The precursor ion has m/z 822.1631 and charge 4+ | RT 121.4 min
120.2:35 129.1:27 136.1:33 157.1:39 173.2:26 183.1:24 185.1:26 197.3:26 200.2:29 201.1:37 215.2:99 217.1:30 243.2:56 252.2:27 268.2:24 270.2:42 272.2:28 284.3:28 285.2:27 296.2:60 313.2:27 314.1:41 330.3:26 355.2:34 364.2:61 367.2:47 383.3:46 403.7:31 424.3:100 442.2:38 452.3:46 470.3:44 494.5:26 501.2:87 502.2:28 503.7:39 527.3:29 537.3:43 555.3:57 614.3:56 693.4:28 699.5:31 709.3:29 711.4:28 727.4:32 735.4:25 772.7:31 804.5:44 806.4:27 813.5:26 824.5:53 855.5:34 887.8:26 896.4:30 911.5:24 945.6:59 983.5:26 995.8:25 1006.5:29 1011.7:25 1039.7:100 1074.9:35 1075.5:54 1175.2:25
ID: ELAAGLPTAISLASTDETFADDLQQLLHC[+57.0215]GK, 0.99
Mods: carbamidomethylation on C29 | Molecular formula: C142H229N37O50S | Calculated monoisotopic mass: 3284.6235 Da | Error: -0.1 ppm | Share of listed intensity explained: 55% | Bonds covered: 17 of 30 | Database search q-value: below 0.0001 | Precursor neutral mass: 3284.623 Da | Residues whose order the peaks leave open: E1-L2, A4-G5, P7-A9, S11-L12, E17-L23, C29-K31
Assignments: y3 = 364.2; y4 = 501.2; y5 = 614.3; y6 = 727.4; y7 = 855.5; y8 = 983.5; y15²⁺ = 887.8; y16²⁺ = 945.6; y17²⁺ = 995.8; y18²⁺ = 1039.7; y18³⁺ = 693.4; y19²⁺ = 1075.5; y21²⁺ = 1175.2; y25³⁺ = 911.5; b2 = 243.2; b3 = 314.1; b5 = 442.2; b6 = 555.3; b9 = 824.5; y1-H2O = 129.1; y6-H2O = 709.3; b3-H2O = 296.2; b4-H2O = 367.2; b6-H2O = 537.3; b8-H2O = 735.4; b9-H2O = 806.4; b11-H2O = 1006.5; a2 = 215.2; a6 = 527.3; F immonium = 120.2; y4 isotope = 502.2

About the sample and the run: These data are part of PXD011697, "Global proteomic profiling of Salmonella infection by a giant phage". Sample species: Salmonella phage SPN3US. The sample: material: cells; medium: M9CA medium with glucose. Enzymatic digestion was performed using trypsin. What were the spectra measured on? Orbitrap Fusion Lumos. Expect fragment mass errors of up to 0.5 m/z.